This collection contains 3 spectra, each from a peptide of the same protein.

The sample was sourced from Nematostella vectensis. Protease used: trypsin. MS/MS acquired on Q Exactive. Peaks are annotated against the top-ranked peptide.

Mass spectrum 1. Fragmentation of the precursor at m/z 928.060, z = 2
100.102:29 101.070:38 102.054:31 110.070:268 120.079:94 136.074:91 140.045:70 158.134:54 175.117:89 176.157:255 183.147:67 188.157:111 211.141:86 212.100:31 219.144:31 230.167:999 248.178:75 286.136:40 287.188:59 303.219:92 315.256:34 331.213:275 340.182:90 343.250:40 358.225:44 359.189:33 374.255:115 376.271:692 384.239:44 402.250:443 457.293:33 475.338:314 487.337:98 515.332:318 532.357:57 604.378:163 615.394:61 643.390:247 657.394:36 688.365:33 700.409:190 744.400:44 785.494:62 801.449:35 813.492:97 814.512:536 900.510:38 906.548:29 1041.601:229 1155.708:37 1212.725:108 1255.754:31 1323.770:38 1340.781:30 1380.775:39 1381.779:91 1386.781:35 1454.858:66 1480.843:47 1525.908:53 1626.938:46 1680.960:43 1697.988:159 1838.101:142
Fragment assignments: 230.17 = tag ion, 376.27 = y1, 814.51 = y5, 402.25 = b2, 515.33 = b3, 475.34 = y2, 331.21 = b1, 643.39 = b4, 1041.60 = b8, 700.41 = b5, 604.38 = y3, 374.26 = a2, 1212.73 = y9, 487.34 = a3, 813.49 = b6, 303.22 = a1, 340.18 = internal-PLE, 211.14 = internal-LP, 183.15 = internal-LP-CO, 785.49 = a6, 615.39 = a4, 384.24 = b2-H2O, 286.14 = internal-GLD, 1380.78 = b11, 101.07 = imm(Q), 1155.71 = y8, 102.05 = imm(E), 1340.78 = y10
Peptide: [TMT6plex]-TALQGLDLPLEVK[TMT6plex]
Conf.: confident, 99%

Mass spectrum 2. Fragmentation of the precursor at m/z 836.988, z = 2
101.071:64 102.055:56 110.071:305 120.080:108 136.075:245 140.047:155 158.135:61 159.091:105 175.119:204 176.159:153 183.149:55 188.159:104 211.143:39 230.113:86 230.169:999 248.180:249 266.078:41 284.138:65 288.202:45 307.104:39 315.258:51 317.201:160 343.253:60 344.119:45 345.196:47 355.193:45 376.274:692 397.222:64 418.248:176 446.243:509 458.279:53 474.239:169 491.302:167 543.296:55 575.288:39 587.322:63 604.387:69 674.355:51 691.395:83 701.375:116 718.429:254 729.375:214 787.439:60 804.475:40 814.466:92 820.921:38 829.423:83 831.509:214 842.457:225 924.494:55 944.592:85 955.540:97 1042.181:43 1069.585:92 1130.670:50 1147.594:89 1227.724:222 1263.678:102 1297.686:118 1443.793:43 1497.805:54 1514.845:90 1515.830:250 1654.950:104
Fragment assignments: 230.17 = tag ion, 376.27 = y1, 446.24 = b2, 718.43 = y4, 842.46 = b5, 1227.72 = y8, 831.51 = y5, 729.38 = b4, 418.25 = a2, 491.30 = y2, 317.20 = b1, 1297.69 = b9, 701.38 = a4, 159.09 = imm(W), 955.54 = b6, 814.47 = a5, 1069.59 = b7, 944.59 = y6, 604.39 = y3, 284.14 = internal-PW, 397.22 = internal-PWI, 102.06 = imm(E), 543.30 = b3, 1130.67 = y7
Peptide: [TMT6plex]-SEPWIINIDK[TMT6plex]
Conf.: confident, 99%

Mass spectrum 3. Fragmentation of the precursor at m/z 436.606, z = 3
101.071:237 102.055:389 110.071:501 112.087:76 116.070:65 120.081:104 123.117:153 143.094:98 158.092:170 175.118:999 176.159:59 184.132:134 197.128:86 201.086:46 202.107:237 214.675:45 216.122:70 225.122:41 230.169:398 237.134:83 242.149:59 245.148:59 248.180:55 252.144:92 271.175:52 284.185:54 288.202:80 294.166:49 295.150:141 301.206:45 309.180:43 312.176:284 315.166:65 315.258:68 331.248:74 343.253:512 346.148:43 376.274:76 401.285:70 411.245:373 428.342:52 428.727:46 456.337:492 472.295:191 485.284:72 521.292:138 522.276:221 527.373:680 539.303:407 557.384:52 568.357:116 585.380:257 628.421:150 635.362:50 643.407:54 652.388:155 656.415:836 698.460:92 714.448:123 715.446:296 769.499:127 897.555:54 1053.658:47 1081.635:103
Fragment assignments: 175.12 = y1, 656.42 = b4, 527.37 = b3, 343.25 = b1, 110.07 = imm(H), 456.34 = b2, 539.30 = y4, 230.17 = tag ion, 102.06 = imm(E), 411.25 = y3, 312.18 = y2, 101.07 = imm(Q), 522.28 = y4-NH3, 158.09 = y1-NH3, 652.39 = y5, 628.42 = a4, 295.15 = y2-NH3, 521.29 = y4-H2O, 769.50 = b5, 237.13 = internal-VH, 112.09 = imm(R-NH3), 315.26 = a1, 242.15 = internal-LQ, 897.56 = b6, 428.34 = a2, 635.36 = y5-NH3, 294.17 = y2-H2O, 201.09 = internal-AE
Peptide: [TMT6plex]-LIAELQVHR
Conf.: confident, 99%

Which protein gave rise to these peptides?
UBA domain-containing protein (NEMVEDRAFT_v1g242771, A7S4C6).